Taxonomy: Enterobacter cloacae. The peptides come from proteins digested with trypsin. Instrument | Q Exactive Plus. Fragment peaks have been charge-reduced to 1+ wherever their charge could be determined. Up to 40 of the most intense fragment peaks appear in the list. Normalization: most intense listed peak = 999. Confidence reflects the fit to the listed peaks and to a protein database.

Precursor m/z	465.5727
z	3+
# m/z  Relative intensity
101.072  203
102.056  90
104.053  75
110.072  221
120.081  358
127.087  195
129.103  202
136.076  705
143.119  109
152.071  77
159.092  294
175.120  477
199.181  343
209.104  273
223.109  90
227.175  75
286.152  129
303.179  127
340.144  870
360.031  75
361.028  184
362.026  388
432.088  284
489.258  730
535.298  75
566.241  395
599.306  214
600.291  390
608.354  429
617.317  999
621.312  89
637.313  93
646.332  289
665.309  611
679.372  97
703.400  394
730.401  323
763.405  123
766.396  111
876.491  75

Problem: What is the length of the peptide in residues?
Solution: It has 11 residues.

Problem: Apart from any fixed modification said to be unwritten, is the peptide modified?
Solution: The answer is no.

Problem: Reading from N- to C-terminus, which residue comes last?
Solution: It is arginine (R).

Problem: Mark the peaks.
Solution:
* 175.120 = y1 +R
* 303.179 = y2 +Q
* 489.258 = y3 +W
* 617.317 = y4 +Q
* 730.401 = y5 +L
* 209.104 = b2 +AH
* 340.144 = b3 +M
* 566.241 = b5 +PE
* 665.309 = b6 +V
* 286.152 = y2-17
* 599.306 = y4-18
* 600.291 = y4-17
* 637.313 = a6
* 101.072 = imm. Q
* 102.056 = imm. E
* 104.053 = imm. M
* 110.072 = imm. H
* 159.092 = imm. W

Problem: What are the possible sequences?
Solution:
#1 AHMPEVLQWQR: 0.99

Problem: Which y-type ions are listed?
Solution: y1, y2, y3, y4 and y5.

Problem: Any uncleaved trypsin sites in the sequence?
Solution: No site was missed.

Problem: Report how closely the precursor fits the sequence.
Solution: That is an error of +2.7 ppm, since the calculated m/z is 465.5714.

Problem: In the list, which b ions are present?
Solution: b2, b3, b5 and b6.